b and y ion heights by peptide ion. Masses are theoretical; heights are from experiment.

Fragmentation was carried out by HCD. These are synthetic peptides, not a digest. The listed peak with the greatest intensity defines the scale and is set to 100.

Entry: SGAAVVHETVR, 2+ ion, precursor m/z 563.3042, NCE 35
145.061	34 "b2"
175.119	52 "y1"
216.098	61 "b3"
287.135	70 "b4"
321.172	24 "y5++"
370.706	12 "y6++"
375.235	13 "y3"
386.203	25 "b5"
420.240	11 "y7++"
455.759	15 "y8++"
491.277	16 "y9++"
519.788	19 "y10++"
641.337	97 "y5"
740.405	100 "y6"
839.473	33 "y7"
910.510	18 "y8"

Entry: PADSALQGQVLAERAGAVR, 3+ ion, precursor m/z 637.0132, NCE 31
169.097	52 "b2"
175.119	17 "y1"
274.187	1 "y2"
284.124	68 "b3"
315.196	5 "y6++"
345.224	1 "y3"
371.156	21 "b4"
379.717	1 "y7++"
402.246	2 "y4"
415.236	5 "y8++"
442.193	25 "b5"
471.778	6 "y9++"
473.283	3 "y5"
521.312	5 "y10++"
555.277	11 "b6"
585.341	7 "y11++"
613.852	85 "y12++"
629.384	3 "y6"
677.881	84 "y13++"
683.336	6 "b7"
734.423	83 "y14++"
769.942	41 "y15++"
813.458	59 "y16++"
818.426	1 "b17++"
870.971	100 "y17++"
906.490	66 "y18++"
942.548	1 "y9"
967.484	1 "b10"

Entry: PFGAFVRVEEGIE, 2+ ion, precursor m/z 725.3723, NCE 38
148.060	30 "y1"
245.128	31 "b2"
261.145	8 "y2"
302.150	42 "b3"
373.187	16 "b4"
388.216	4 "b7++"
447.209	1 "y4"
502.272	2 "b9++"
520.255	6 "b5"
566.793	2 "b10++"
595.304	6 "b11++"
619.324	2 "b6"
675.320	1 "y6"
775.425	7 "b7"
831.421	12 "y7"
874.493	2 "b8"
930.489	18 "y8"
1003.536	8 "b9"
1077.557	31 "y9"
1132.579	7 "b10"
1148.595	15 "y10"
1189.600	36 "b11"
1205.616	100 "y11"
1302.684	2 "b12"
1352.684	57 "y12"

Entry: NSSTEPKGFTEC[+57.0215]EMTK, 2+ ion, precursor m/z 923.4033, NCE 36
147.113	31 "y1"
202.082	75 "b2"
248.160	37 "y2"
289.114	16 "b3"
379.201	26 "y3"
664.305	31 "y11++"
668.274	26 "y5"
898.365	31 "y7"
1102.454	77 "y9"
1327.602	100 "y11"

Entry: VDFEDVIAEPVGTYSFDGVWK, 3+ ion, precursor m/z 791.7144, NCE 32
147.113	87 "y1"
215.103	45 "b2"
333.192	57 "y2"
489.282	63 "y4"
491.214	33 "b4"
604.309	45 "y5"
606.241	75 "b5"
678.335	67 "y12++"
705.309	42 "b6"
751.377	38 "y6"
818.393	22 "b7"
838.409	100 "y7"
889.430	19 "b8"
1001.473	57 "y8"
1018.473	22 "b9"
1159.542	98 "y10"
1258.610	25 "y11"
1355.663	33 "y12"

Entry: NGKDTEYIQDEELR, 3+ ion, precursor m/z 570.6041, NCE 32
172.072	1 "b2"
175.119	16 "y1"
288.203	26 "y2"
300.167	2 "b3"
323.146	1 "b6++"
395.190	2 "y6++"
404.677	3 "b7++"
415.194	5 "b4"
417.246	14 "y3"
451.733	2 "y7++"
516.241	3 "b5"
546.288	37 "y4"
645.284	40 "b6"
661.315	83 "y5"
768.347	6 "b13++"
789.374	100 "y6"
808.347	59 "b7"
902.458	15 "y7"
921.431	8 "b8"
1049.490	1 "b9"
1065.521	2 "y8"
1410.638	1 "y11"

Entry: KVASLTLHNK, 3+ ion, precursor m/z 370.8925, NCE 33
131.081	8 "y2++"
147.113	100 "y1"
199.611	6 "y3++"
228.171	7 "b2"
261.156	58 "y2"
299.208	13 "b3"
306.677	11 "y5++"
386.240	23 "b4"
398.215	96 "y3"
406.735	6 "y7++"
442.253	15 "y8++"
499.324	8 "b5"
511.299	21 "y4"
600.372	6 "b6"
612.346	41 "y5"
725.430	11 "y6"
812.462	13 "y7"
883.500	11 "y8"

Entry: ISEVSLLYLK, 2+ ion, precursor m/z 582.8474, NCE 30
147.113	21 "y1"
201.123	71 "b2"
260.197	15 "y2"
330.166	24 "b3"
423.260	26 "y3"
429.234	9 "b4"
516.266	4 "b5"
526.305	5 "y9++"
536.344	21 "y4"
629.350	6 "b6"
649.428	13 "y5"
736.460	79 "y6"
835.529	52 "y7"
964.571	68 "y8"
1051.603	100 "y9"

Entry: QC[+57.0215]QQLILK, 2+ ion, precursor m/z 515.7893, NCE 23
147.113	63 "y1"
260.197	100 "y2"
289.096	20 "b2"
371.745	20 "y6++"
373.281	41 "y3"
417.155	11 "b3"
451.760	12 "y7++"
486.365	45 "y4"
614.424	31 "y5"
658.298	4 "b5"
742.482	59 "y6"
771.382	11 "b6"
884.466	5 "b7"
902.513	12 "y7"

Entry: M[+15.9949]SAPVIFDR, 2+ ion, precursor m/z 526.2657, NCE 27
175.119	6 "y1"
235.075	49 "b2"
290.146	2 "y2"
306.112	33 "b3"
325.187	1 "y5++"
373.713	18 "y6++"
403.165	1 "b4"
409.232	3 "y7++"
437.214	11 "y3"
502.233	2 "b5"
550.298	12 "y4"
615.317	1 "b6"
649.367	5 "y5"
746.420	100 "y6"
762.385	1 "b7"
817.457	14 "y7"
877.412	1 "b8"
904.489	6 "y8"

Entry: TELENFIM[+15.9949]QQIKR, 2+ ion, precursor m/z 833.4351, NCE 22
175.119	49 "y1"
231.098	41 "b2"
303.214	24 "y2"
344.182	17 "b3"
416.298	21 "y3"
473.224	18 "b4"
544.357	17 "y4"
597.327	30 "y9++"
661.848	22 "y10++"
672.415	15 "y5"
718.390	100 "y11++"
734.336	24 "b6"
819.451	46 "y6"
932.535	34 "y7"
1079.603	16 "y8"
1193.646	37 "y9"
1250.572	9 "b10"
1322.688	20 "y10"
1363.656	16 "b11"